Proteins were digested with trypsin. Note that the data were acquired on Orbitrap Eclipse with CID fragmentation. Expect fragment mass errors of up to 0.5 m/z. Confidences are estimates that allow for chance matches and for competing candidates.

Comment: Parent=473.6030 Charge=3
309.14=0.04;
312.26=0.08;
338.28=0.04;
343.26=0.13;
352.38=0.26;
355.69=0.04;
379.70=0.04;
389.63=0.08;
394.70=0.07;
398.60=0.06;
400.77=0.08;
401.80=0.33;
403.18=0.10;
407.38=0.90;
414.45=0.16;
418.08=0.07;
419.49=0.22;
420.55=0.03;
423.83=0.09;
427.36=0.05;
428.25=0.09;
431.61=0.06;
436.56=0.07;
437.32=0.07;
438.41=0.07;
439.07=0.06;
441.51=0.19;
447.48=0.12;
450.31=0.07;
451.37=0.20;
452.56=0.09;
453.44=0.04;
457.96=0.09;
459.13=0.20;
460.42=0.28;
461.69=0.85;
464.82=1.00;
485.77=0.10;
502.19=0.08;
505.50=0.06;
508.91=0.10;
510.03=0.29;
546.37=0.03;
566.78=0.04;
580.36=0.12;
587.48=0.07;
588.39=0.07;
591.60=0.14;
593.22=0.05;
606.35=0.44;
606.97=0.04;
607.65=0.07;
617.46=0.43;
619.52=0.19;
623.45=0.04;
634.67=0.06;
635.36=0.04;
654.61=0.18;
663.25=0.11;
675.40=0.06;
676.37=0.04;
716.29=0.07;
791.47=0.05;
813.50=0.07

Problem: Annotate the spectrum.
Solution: {"y3 +NNR": 403.18, "y4 +V": 502.19, "y5 +D": 617.46, "y5++": 309.14, "y6 +V": 716.29, "y7 +P": 813.50, "y7++": 407.38, "y8++ +T": 457.96, "b3 +(tmtpro)-IST": 606.35, "b5++ +PV": 401.80, "b6++ +D": 459.13, "b7++ +V": 508.91}

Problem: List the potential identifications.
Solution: (tmtpro)-ISTPVDVNNR (99%)

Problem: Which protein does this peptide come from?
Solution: T-complex protein 1 subunit gamma (Cct3, P80318), residues 140 to 149.

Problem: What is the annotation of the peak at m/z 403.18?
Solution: m/z 403.18, ion y3, the last 3 residues (NNR), charge 1+.

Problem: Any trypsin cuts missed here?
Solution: None were missed.